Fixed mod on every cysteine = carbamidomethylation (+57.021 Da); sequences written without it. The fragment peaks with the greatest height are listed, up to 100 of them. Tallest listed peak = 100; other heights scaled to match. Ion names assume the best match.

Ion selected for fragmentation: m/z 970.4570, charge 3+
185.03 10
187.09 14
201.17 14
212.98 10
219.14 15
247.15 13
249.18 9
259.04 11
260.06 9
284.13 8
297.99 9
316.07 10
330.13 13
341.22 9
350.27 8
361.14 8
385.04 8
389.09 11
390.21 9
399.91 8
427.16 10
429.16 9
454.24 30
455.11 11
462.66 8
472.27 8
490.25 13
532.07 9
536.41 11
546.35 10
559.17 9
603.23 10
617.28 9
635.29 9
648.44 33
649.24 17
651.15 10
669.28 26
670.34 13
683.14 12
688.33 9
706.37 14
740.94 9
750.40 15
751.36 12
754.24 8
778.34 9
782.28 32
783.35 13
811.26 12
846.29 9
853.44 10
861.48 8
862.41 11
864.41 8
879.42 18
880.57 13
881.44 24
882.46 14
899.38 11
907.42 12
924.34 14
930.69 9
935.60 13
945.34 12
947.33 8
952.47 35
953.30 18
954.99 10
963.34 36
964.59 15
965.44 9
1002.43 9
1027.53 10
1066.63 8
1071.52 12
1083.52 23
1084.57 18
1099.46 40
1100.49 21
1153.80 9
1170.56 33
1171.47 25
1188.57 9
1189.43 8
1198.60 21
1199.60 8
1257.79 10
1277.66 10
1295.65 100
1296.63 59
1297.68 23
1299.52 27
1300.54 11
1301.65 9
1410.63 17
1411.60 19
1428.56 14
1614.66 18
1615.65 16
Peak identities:
| m/z | ion |
|---|---|
| 361.14 | y3 |
| 472.27 | y4-H2O |
| 490.25 | y4 |
| 532.07 | b5 |
| 603.23 | y5 |
| 648.44 | y11^2 |
| 669.28 | b6 |
| 670.34 | b6 iso1 |
| 750.40 | y6 |
| 782.28 | b7 |
| 783.35 | b7 iso1 |
| 861.48 | y15-H2O^2 or y7-H2O |
| 862.41 | y7-NH3 |
| 879.42 | y7 |
| 880.57 | y7 iso1 |
| 881.44 | b8 |
| 882.46 | b8 iso1 |
| 952.47 | b9 |
| 953.30 | b9 iso1 |
| 964.59 | precursor-H2O^3 |
| 1071.52 | a10 or b20-H2O^2 |
| 1083.52 | y9 |
| 1084.57 | y9 iso1 |
| 1099.46 | b10 |
| 1100.49 | b10 iso1 |
| 1170.56 | b11 |
| 1171.47 | b11 iso1 |
| 1198.60 | y10 |
| 1199.60 | y10 iso1 |
| 1295.65 | y11 |
| 1296.63 | y11 iso1 |
| 1299.52 | b12 |
| 1300.54 | b12 iso1 |
| 1410.63 | y12 |
| 1411.60 | y12 iso1 |
| 1428.56 | b13 |
| 1614.66 | b15 |
| 1615.65 | b15 iso1 |
Best match: DMDGIHIVAFAEEADPDGFEFLETLK, probability 0.99
Mods: none | Molecular formula: C131H193N29O44S | Explained intensity: 54% | Bond coverage: 18 of 25 | From protein: Calsequestrin-1 (CASQ1, P31415) | Protein positions: 279-304 | Species: Homo sapiens | Cleavage: one end was not made by the enzyme

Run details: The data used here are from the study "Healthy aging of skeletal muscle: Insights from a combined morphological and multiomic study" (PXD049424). Organism(s): Homo sapiens. Recorded for this sample: material: skeletal muscle biopsy; clinical group: healthy (no neuromuscular disorder); extract: whole tissue protein lysate, tryptic digest. The digesting enzyme was trypsin. Instrument and fragmentation method: Orbitrap Fusion Lumos, HCD. Fragments were measured at unit resolution, so match them within 0.5 m/z.